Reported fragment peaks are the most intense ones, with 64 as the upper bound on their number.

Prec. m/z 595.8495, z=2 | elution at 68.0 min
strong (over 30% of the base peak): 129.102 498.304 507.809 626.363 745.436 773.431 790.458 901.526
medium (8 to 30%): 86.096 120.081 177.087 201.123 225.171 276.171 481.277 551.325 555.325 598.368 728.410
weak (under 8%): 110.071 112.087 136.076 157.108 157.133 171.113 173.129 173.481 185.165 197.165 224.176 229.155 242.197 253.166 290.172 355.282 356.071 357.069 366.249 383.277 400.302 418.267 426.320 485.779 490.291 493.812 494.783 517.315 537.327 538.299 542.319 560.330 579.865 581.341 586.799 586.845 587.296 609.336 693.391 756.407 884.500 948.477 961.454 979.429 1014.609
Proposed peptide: RLLDGAFKLSA, probability 99%
PTMs: none
Calculated monoisotopic mass: 1189.6819 Da
Precursor error: +2.1 ppm
Backbone bonds with an ion: 8 of 10
Neutral mass: 1189.684 Da
Residues whose order the peaks leave open: R1-L3
Assigned peaks:
177.09 y2 +SA
290.17 y3 +L
418.27 y4 +K
693.39 y7 +GAF
383.28 b3 +RLL
498.30 b4 +D
555.33 b5 +G
626.36 b6 +A
773.43 b7 +F
901.53 b8 +K
1014.61 b9 +L
507.81 b9++
551.33 b10++ +S
253.17 b2-NH3
366.25 b3-NH3
481.28 b4-NH3
538.30 b5-NH3
609.34 b6-NH3
756.41 b7-NH3
884.50 b8-NH3
542.32 b10-H2O++
242.20 a2
355.28 a3
598.37 a6
745.44 a7
586.85 precursor-H2O++
173.13 int(LS-CO)
201.12 int(LS)
276.17 int(FK)
86.10 imm(L/I)
112.09 imm(R-NH3)
120.08 imm(F)

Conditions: organism=Homo sapiens. Sample conditions: run type: fraction series; strain: SK-N-MC expressing HLA-A*02:01; material: cells; health: Ewing sarcoma; treatment: interferon gamma; dose: 100 IU/mL; time: 24 h; extract: HLA class I peptides (bb7.2 immunoprecipitation); fraction: 4. Digestion protocol: none (no protease). Fragmentation by HCD; spectra measured on Orbitrap Fusion.